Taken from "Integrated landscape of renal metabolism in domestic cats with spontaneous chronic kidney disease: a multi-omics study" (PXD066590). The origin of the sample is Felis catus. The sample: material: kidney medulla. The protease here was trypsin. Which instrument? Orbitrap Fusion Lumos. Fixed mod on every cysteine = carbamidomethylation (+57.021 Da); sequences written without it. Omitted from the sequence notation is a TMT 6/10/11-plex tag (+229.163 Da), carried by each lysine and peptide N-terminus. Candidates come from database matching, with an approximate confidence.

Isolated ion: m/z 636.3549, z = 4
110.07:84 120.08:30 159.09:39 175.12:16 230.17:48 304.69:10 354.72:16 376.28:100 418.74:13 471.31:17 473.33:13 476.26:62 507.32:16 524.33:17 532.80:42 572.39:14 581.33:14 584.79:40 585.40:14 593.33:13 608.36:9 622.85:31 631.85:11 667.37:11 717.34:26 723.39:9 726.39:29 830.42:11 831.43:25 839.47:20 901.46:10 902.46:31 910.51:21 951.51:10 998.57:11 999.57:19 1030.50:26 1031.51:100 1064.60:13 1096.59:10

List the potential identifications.
AVAHLDDLPTALWALSDLHVR (prob. 0.99)

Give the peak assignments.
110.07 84 Imm-H
120.08 30 ?
159.09 39 Imm-W
175.12 16 y1
230.17 48 intact tag
304.69 10 b4^2
354.72 16 ?
376.28 100 ?
418.74 13 b6^2
471.31 17 b3
473.33 13 ?
476.26 62 b7^2
507.32 16 ?
524.33 17 y4
532.80 42 b8^2
572.39 14 ?
581.33 14 b9^2
584.79 40 ?
585.40 14 ?
593.33 13 ?
608.36 9 ?
622.85 31 b10-H2O^2
631.85 11 b10^2
667.37 11 b11^2
717.34 26 ?
723.39 9 ?
726.39 29 y6
830.42 11 ?
831.43 25 ?
839.47 20 y7
901.46 10 ?
902.46 31 y16-H2O^2
910.51 21 y8
951.51 10 b7
998.57 11 ?
999.57 19 ?
1030.50 26 ?
1031.51 100 ?
1064.60 13 b8
1096.59 10 y9

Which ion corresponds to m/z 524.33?
The annotation at m/z 524.33 is y4, which stands for the last 4 residues (LHVR), charge 1+.